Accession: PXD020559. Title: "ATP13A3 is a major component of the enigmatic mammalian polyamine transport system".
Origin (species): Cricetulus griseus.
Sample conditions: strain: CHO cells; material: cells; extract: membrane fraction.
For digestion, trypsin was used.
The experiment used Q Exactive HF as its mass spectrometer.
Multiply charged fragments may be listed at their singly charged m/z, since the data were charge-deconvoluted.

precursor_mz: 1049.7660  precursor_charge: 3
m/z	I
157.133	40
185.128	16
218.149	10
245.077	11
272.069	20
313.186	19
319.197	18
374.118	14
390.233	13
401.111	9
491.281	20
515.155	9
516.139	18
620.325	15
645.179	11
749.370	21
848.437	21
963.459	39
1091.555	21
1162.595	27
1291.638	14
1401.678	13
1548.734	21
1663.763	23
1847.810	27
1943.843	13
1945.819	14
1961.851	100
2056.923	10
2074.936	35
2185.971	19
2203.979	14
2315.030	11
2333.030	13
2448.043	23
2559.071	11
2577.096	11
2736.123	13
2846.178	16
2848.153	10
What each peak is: 218.149 = y2 +AK; 319.197 = y3 +T; 390.233 = y4 +A; 491.281 = y5 +T; 620.325 = y6 +E; 749.370 = y7 +E; 848.437 = y8 +V; 963.459 = y9 +D; 1091.555 = y10 +K; 1162.595 = y11 +A; 1291.638 = y12 +E; 1548.734 = y14 +EQ; 1663.763 = y15 +D; 185.128 = b2 +AI; 313.186 = b3 +Q; 1401.678 = y13-18; 1847.810 = y17-98; 1961.851 = y18-98; 2074.936 = y19-98; 2203.979 = y20-98; 2333.030 = y21-98; 2448.043 = y22-98; 2577.096 = y23-98; 157.133 = a2; 245.077 = int ED; 374.118 = int EDE
Match: AIQC(+57.02)EDEEINS(+79.97)DDEQEAKDVEETATAK
Confidence in the match: probable, 90%
Modifications: carbamidomethylation on C4 and phosphorylation on S11 | Formula: C122H196N33O60PS | Monoisotopic mass: 3146.2759 Da | Error: +0.1 ppm | Matched intensity: 76% | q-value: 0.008 | Measured neutral mass: 3146.276 Da